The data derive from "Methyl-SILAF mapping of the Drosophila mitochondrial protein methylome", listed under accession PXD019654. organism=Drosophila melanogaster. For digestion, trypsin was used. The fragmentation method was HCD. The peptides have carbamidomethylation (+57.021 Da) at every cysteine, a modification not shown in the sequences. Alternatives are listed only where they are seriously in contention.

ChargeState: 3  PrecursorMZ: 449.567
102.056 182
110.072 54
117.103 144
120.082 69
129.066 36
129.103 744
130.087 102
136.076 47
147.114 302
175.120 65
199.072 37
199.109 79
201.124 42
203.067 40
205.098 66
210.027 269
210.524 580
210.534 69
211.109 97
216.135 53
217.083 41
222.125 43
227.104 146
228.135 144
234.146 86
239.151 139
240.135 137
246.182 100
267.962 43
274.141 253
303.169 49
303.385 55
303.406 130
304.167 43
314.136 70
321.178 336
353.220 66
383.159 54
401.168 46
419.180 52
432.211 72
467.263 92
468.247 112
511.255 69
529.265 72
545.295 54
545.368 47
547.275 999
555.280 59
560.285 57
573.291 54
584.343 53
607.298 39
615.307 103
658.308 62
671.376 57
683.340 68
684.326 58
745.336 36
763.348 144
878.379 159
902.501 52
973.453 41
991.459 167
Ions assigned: none made
Candidate sequences: no reliable match
Measured neutral mass: 1345.679 Da